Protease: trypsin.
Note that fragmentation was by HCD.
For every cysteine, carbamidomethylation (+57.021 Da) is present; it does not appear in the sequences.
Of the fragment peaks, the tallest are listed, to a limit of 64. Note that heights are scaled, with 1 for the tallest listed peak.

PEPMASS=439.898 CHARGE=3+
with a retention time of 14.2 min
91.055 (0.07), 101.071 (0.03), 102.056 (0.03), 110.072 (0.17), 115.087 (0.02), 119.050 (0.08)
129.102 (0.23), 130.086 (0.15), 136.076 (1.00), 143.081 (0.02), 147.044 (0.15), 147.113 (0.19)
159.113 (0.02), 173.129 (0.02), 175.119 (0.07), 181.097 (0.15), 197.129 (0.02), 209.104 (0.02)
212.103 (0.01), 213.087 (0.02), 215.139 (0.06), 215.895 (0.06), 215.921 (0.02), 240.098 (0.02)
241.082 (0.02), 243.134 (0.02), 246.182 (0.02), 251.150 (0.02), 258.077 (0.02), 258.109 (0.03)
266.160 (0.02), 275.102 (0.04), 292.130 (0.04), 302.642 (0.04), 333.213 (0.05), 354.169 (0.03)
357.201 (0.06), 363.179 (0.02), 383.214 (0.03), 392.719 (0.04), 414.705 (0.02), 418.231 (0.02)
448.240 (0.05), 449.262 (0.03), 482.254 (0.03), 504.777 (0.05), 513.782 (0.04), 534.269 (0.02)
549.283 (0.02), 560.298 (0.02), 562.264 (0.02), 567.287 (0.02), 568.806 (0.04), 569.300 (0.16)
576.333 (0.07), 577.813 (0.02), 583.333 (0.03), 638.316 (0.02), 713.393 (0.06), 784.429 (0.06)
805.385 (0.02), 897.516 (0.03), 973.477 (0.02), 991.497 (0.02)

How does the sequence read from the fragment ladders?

Charge 3+ and m/z 439.898 put the neutral mass of the precursor at 1316.672 Da.

y ions: C-terminus first, starting mass water plus a proton (19.018):
y1 147.113: +128.095 = K
y2 246.182: +99.069 = V
y3 333.213: +87.031 = S
y4 448.240: +115.027 = D
y5 576.333: +128.093 = K
y6 713.393: +137.060 = H
y7 784.429: +71.036 = A
y8 897.516: +113.087 = L/I
From the final y ion to the whole peptide (MH+): 420.16 = a stretch of undetermined residues

Putting the steps together: [420.16 Da]LAHKDSVK. This is not a full sequence. L stands for leucine or isoleucine, which have the same mass.

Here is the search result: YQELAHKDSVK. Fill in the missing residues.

Gap 420.16 -> YQE (420.164)
The peptide's calculated mass is 1316.672 Da.

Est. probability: 0.99
Assignments: imm(Q) at 101.07, imm(E) at 102.06, imm(H) at 110.07, y(1)-H2O at 129.10, y(1)-NH3 at 130.09, imm(Y) at 136.08, y(1) at 147.11, int. AH at 209.10, int. EL-CO at 215.14, int. QE-H2O at 240.10, int. EL at 243.13, y(2) at 246.18, int. QE at 258.11, int. HK at 266.16, b(2)-NH3 at 275.10, b(2) at 292.13, y(3) at 333.21, y(6)++ at 357.20, y(7)++ at 392.72, y(4) at 448.24, y(8)++ at 449.26, y(9)-H2O++ at 504.78, y(9)++ at 513.78, y(10)-H2O++ at 568.81, y(10)-NH3++ at 569.30, y(5) at 576.33, y(10)++ at 577.81, y(6) at 713.39, y(7) at 784.43, y(8) at 897.52